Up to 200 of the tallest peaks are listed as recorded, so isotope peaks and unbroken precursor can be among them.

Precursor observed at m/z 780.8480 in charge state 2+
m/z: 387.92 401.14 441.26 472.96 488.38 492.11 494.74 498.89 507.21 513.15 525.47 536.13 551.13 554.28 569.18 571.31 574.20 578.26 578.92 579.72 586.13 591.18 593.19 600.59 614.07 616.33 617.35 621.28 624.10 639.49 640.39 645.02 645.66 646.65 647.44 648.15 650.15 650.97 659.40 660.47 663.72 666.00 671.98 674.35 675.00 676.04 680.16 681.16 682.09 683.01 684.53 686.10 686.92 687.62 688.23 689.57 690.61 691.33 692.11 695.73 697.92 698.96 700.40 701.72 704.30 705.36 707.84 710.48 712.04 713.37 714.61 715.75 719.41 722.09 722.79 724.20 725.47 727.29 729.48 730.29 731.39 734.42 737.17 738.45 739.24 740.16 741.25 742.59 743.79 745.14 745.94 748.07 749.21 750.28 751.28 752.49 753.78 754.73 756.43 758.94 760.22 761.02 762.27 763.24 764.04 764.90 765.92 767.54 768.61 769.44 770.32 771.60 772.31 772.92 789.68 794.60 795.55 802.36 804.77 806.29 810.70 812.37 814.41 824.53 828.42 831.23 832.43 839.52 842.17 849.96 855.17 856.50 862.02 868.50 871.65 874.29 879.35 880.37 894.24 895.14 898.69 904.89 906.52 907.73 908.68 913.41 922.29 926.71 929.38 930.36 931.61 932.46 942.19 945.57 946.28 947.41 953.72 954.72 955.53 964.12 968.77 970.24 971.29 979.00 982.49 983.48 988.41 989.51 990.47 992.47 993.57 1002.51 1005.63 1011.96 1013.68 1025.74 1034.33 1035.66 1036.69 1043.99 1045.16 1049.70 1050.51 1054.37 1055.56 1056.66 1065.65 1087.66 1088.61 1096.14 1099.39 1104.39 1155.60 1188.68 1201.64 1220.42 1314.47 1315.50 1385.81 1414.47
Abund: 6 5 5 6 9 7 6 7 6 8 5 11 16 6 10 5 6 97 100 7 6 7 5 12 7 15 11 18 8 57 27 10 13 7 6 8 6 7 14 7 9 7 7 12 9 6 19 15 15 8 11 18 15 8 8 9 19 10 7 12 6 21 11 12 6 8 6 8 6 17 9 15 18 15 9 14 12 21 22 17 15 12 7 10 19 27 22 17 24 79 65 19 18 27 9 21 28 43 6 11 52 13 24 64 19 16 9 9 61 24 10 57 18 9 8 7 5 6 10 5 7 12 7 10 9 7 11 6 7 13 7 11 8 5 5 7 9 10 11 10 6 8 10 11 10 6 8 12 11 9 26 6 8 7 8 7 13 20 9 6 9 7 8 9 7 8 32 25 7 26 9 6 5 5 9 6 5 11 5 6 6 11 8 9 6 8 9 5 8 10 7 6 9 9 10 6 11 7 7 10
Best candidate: [+42.0106]-M[+15.9949]ESYLEENFGGVK
Confidence: good
Calculated monoisotopic mass: 1559.6814 Da | Error: +0.0 ppm | Intensity explained: 13% | Backbone bonds with an ion: 7 of 12 | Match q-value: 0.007 | Precursor neutral mass: 1559.681 Da
Peak labels: 578.26 = y10++; 771.60 = precursor-H2O++; 750.28 = y7+; 992.47 = y9+; 621.28 = y6+; 551.13 = b4-H2O+; 682.09 = b5+; 1414.47 = b12+; 569.18 = b4+; 751.28 = y7+ isotope; 1054.37 = b8+; 993.57 = y9+ isotope; 879.35 = y8+; 1155.60 = y10+; 922.29 = b7-H2O+; 683.01 = b5+ isotope; 507.21 = y5+; 1055.56 = b8+ isotope

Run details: The digesting enzyme was trypsin. The fragmentation method was CID. MS2 resolution: low (0.5 m/z tolerance).